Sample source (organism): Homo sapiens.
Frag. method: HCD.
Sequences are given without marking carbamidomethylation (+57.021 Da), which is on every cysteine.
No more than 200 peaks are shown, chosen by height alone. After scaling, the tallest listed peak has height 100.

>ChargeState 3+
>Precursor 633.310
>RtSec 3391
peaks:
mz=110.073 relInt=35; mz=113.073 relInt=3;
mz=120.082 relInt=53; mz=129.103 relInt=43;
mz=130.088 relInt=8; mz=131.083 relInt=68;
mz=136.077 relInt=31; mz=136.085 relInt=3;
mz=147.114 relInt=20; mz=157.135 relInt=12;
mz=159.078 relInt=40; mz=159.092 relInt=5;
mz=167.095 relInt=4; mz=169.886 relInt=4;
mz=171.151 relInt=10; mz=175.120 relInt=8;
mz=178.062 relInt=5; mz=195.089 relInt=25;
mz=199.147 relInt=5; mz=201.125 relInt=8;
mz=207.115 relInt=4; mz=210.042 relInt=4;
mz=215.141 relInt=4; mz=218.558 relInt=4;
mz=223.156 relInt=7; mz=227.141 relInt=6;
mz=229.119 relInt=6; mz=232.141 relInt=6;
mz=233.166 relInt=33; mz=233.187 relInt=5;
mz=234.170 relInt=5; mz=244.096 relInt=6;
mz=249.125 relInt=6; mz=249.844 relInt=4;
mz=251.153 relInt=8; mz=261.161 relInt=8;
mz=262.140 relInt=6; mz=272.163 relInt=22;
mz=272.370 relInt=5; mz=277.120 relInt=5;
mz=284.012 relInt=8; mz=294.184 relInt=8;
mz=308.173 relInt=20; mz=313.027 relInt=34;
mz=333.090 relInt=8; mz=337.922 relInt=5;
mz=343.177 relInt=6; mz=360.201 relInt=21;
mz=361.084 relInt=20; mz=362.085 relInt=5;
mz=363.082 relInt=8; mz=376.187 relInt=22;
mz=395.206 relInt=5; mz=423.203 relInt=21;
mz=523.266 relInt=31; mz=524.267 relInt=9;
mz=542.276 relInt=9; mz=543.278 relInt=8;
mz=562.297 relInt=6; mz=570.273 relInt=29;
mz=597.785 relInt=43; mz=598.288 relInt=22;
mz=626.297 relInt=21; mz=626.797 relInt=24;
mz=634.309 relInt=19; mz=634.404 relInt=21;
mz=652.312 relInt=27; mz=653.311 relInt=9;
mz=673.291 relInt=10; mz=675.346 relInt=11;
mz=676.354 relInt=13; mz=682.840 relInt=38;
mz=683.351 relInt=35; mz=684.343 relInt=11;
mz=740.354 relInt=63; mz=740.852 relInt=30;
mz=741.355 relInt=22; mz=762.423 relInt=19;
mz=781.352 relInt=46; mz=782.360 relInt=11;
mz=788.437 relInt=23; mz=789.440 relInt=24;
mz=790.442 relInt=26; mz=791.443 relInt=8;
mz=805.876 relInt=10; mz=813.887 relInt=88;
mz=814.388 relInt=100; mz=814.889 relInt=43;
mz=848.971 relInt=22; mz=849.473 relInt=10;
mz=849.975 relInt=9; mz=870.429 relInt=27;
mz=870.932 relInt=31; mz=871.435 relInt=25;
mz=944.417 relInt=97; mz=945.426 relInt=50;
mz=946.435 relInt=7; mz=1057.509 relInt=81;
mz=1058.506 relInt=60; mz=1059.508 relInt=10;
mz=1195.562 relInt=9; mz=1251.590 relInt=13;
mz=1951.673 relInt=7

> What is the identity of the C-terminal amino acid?
Arginine, i.e. R.

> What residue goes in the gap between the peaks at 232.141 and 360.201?
A residue mass of 128.059, that of glutamine (Q), matches the observed gap of 128.060.

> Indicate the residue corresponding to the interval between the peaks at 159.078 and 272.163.
The gap amounts to 113.085; the matching residue is leucine or isoleucine (L/I) at residue mass 113.084.

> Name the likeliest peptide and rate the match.
SAIFDLGHLYEEYQGR, 0.99

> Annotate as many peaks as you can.
814.39 y13 2+ 13C
944.42 y7
813.89 y13 2+
1057.51 y8
131.08 a2
740.35 y12 2+
1058.51 y8 13C
120.08 imm(F)
945.43 y7 13C
781.35 y6
597.79 y9 2+
814.89 y13 2+ 13C2
159.08 b2
682.84 y11 2+
110.07 imm(H)
233.17 internal-IF-CO
523.27 y4
136.08 imm(Y)
870.93 y14 2+ 13C
740.85 y12 2+ 13C
652.31 y5
870.43 y14 2+
195.09 internal-GH
871.44 y14 2+ 13C2
626.80 y10 2+ 13C
598.29 y9 2+ 13C
376.19 internal-IFD
272.16 b3
741.36 y12 2+ 13C2
423.20 internal-DLGH
360.20 y3
626.30 y10 2+
308.17 internal-LGH
1251.59 y10
782.36 y6 13C
1059.51 y8 13C2
524.27 y4 13C
653.31 y5 13C
175.12 y1
261.16 internal-IF
251.15 internal-HL
201.13 internal-DL-CO
946.44 y7 13C2
223.16 internal-HL-CO
262.14 y4 2+
232.14 y2
229.12 internal-DL
343.18 y3-NH3
234.17 internal-IF-CO 13C
167.10 internal-GH-CO

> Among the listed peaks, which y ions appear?
y1, y2, y3, y4, y5, y6, y7, y8, y9, y10, y11, y12, y13 and y14.

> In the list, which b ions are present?
b2 and b3.

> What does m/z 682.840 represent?
The ion observed at m/z 682.840 is y11 2+. It represents the last 11 residues (LGHLYEEYQGR), charge 2+.

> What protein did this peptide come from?
Keratin, type II cytoskeletal 80 (KRT80, Q6KB66), residues 123 to 138.